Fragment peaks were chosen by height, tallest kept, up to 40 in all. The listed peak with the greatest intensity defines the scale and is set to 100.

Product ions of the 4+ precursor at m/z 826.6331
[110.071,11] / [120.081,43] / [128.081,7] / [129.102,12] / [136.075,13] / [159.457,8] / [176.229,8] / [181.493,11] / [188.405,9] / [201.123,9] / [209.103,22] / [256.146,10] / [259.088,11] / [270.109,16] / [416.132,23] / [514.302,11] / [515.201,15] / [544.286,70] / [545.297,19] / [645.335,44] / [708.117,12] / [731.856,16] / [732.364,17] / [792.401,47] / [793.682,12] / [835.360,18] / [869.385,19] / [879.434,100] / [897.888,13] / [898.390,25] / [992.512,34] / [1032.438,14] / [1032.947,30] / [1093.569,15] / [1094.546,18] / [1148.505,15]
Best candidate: HAYGDQYKAESLVC(+57.02)DGPGDFTISFTPAGGSR
Probability correct: 90%
Modifications: carbamidomethylation on C14; Formula: C144H211N39O49S; Calculated monoisotopic mass: 3302.4939 Da; Intensity explained: 72%; Bond coverage: 11 of 30; Source protein: isocitrate dehydrogenase (NADP(+)) (TGME49_313140, S8EUA8); Protein positions: 305-335; Protein's organism: Toxoplasma gondii; Order taken from the database: H1-A2, Y3-V13, C14-D15, P17-D19, P26-R31
What each peak is: {"y6": 544.286, "y7": 645.335, "y8": 792.401, "y9": 879.434, "y10": 992.512, "y11": 1093.569, "b2": 209.103, "b13^2+": 731.856, "b15^2+": 869.385, "b16^2+": 897.888, "b19^2+": 1032.438, "internal-SL": 201.123, "internal-DGP": 270.109, "Imm-H": 110.071, "Imm-F": 120.081, "Imm-Y": 136.075, "b13^2+ isotope": 732.364, "b16^2+ isotope": 898.390, "b19^2+ isotope": 1032.947}

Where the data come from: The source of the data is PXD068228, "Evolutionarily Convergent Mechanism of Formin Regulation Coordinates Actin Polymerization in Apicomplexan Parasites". Species: Toxoplasma gondii ME49. Experimental condition: strain: ME49; extract: in-gel tryptic digest. For digestion, trypsin was used. The data come from Orbitrap Eclipse.